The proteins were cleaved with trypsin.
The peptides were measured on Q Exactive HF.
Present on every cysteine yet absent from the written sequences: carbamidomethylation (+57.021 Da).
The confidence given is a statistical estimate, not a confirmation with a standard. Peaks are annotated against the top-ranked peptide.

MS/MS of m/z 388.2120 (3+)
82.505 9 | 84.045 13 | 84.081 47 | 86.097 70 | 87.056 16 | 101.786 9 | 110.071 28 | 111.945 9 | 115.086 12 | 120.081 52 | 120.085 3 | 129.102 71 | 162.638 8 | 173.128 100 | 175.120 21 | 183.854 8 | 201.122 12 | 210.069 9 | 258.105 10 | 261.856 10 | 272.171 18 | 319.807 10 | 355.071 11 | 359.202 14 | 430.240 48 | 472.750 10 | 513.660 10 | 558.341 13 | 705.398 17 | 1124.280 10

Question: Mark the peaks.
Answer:
ion	m/z
y1	175.120
y2	272.171
y3	359.202
y4	430.240
y5	558.341
y6	705.398
b2	201.122
y8-H2O^2	472.750
a2	173.128
QE internal	258.105
immonium E-H2O	84.045
immonium K-NH3	84.081
immonium L/I	86.097
immonium F	120.081

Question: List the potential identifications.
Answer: SLQEFKASPR
Estimated confidence: high